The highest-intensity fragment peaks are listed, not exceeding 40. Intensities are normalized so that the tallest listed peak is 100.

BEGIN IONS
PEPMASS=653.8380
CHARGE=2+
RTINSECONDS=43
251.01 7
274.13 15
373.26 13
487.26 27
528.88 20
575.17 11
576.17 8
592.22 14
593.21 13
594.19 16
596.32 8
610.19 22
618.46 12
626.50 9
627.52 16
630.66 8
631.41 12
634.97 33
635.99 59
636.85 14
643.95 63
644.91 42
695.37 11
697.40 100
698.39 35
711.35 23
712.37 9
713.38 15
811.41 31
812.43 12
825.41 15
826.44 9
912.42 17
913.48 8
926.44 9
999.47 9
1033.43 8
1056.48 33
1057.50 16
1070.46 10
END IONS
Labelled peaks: nothing assigned
Interpretation: unassigned
Measured neutral mass: 1305.661 Da

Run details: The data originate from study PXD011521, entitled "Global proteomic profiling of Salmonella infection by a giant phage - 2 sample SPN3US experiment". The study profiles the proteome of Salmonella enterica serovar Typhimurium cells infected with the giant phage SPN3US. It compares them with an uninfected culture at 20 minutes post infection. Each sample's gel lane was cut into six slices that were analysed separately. Digestion protease: trypsin. The measurements were made on LTQ Orbitrap Velos. Fragment m/z values are accurate only to about 0.5.